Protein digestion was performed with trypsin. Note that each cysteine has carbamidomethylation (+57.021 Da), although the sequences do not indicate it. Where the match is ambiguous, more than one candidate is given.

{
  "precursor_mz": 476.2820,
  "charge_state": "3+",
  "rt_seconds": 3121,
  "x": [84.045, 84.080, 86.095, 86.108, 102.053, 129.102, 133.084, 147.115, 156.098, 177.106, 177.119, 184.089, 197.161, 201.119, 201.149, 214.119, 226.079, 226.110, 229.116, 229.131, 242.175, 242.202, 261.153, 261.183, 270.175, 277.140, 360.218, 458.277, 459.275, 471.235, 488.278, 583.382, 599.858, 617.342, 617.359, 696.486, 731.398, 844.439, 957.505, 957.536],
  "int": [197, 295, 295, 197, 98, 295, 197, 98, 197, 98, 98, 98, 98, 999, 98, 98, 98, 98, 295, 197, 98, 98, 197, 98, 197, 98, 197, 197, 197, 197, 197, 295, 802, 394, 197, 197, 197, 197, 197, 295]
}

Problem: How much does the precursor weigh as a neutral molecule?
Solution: 1425.824 Da, from (m/z − 1.00728) × 3.

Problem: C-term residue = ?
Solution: K (lysine).

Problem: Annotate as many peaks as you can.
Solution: y1 = 147.115, y2 = 261.153, y3 = 360.218, y4 = 488.278, y7 = 844.439, y8 = 957.536, y10²⁺ = 599.858, b2 = 229.116, b5 = 583.382, y1-H2O = 129.102, a2 = 201.119, Imm-K-NH3 = 84.080, Imm-L/I = 86.095, Imm-E = 102.053

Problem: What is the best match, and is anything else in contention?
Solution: DIIKLLNEQVNK, probability 0.99